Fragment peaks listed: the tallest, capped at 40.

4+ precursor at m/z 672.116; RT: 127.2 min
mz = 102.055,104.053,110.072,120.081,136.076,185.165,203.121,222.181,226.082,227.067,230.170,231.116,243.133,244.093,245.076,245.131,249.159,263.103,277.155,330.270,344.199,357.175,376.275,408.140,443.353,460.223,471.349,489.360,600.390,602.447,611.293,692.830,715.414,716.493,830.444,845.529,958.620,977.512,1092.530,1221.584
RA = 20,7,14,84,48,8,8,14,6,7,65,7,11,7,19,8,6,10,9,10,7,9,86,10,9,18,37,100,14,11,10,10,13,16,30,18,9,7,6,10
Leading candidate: K[+229.1629]LEDDFDEYIMVIENIIK[+229.1629]
Estimated probability: 0.99
Runners-up: none
Formula: C117[13C]8H199N23[15N]2O37S; Explained intensity: 93%; Backbone bonds with an ion: 14 of 17; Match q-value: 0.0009; Taxon: Bos taurus; Order not shown by the fragments: K1-L2, I10-V12
Peak annotations: y(1) at 376.275, y(2) at 489.360, y(3) at 602.447, y(4) at 716.493, y(5) at 845.529, y(6) at 958.620, b(2) at 471.349, b(3) at 600.390, b(4) at 715.414, b(5) at 830.444, b(6) at 977.512, b(7) at 1092.530, b(8) at 1221.584, b(8)^2 at 611.293, b(9)^2 at 692.830, a(1) at 330.270, a(2) at 443.353, internal MV-CO at 203.121, internal EN-H2O at 226.082, internal ED-H2O at 227.067, internal MV at 231.116, internal LE at 243.133, internal EN at 244.093, internal ED at 245.076, internal IM at 245.131, internal YI-CO at 249.159, internal DF at 263.103, internal YI at 277.155, internal IMV at 344.199, internal IEN at 357.175, internal DEY at 408.140, E immonium at 102.055, M immonium at 104.053, F immonium at 120.081, Y immonium at 136.076, whole tag at 230.170

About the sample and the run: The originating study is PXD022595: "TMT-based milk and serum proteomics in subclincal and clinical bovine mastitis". Sample: Bos taurus. Naturally occurring bovine mastitis was studied by quantifying milk and serum proteome changes in healthy cows, cows with subclinical mastitis and cows with clinical mastitis. Samples from individual cows were TMT sixplex labelled together with a pooled internal standard and analysed by shotgun LC-MS/MS; these runs are the serum sets. Conditions of this sample: material: serum. The proteins underwent trypsin digestion. Instrument for these spectra: Q Exactive.